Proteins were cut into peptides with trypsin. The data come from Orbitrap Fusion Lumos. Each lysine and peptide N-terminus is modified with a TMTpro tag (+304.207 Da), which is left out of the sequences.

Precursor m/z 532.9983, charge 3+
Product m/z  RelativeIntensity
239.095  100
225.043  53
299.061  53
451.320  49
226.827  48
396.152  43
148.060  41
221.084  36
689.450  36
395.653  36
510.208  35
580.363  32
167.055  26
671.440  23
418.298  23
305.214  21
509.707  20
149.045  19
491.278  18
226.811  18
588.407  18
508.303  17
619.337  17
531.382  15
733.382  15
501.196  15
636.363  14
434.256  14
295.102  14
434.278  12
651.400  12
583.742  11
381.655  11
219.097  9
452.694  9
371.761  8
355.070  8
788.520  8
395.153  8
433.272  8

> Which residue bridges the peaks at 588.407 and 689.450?
It works out to 101.043, which fits threonine (T) (residue mass 101.048).

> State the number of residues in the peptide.
Residue count: 10.

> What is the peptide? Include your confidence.
LIGTVGTAQ[Deamidated]K (secure, 99%)

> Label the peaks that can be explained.
305.214 tag ion, 418.298 b1, 451.320 y1, 531.382 b2, 580.363 y2, 588.407 b3, 651.400 y3, 671.440 b4-H2O, 689.450 b4, 788.520 b5

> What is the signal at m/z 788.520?
For m/z 788.520, the assignment is b5: the first 5 residues (LIGTV), charge 1+.

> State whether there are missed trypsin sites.
There are none.

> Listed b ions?
b1, b2, b3, b4 and b5.